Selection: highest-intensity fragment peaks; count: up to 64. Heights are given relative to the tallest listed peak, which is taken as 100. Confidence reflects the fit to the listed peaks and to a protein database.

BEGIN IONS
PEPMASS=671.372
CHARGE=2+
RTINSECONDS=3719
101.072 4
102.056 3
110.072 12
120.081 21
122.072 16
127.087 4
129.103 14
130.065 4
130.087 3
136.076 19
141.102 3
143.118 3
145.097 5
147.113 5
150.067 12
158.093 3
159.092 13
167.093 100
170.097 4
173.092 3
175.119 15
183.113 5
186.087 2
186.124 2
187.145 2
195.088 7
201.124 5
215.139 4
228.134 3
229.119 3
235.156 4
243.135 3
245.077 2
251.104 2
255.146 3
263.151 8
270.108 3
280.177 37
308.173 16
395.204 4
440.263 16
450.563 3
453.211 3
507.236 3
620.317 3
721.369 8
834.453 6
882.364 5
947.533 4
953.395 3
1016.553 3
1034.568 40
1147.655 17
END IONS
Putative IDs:
- H[Carbamidomethyl]LSLLTIMSNR (prob. 60%)
- [Carbamidomethyl]-HLSLLTIMSNR (prob. 25%)
Organism: Equus caballus
Precursor neutral mass: 1340.729 Da
Marked peaks under the best match:
| m/z | ion |
|---|---|
| 110.07 | imm H |
| 158.09 | y1-17 |
| 167.09 | a1 |
| 175.12 | y1 |
| 183.11 | internal LS-18 |
| 187.15 | internal LT-28 |
| 201.12 | internal LS |
| 215.14 | internal LT |
| 280.18 | a2 |
| 308.17 | b2 |
| 395.20 | b3 |
| 507.24 | y4 |
| 620.32 | y5 |
| 721.37 | y6 |
| 834.45 | y7 |
| 947.53 | y8 |
| 1016.55 | y9-18 |
| 1034.57 | y9 |
| 1147.66 | y10 |

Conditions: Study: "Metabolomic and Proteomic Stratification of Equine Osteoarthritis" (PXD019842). The analysed material came from Equus caballus. Conditions of this sample: material: synovial fluid; extract: ProteoMiner depleted. The proteins underwent trypsin digestion. Instrument: Q Exactive.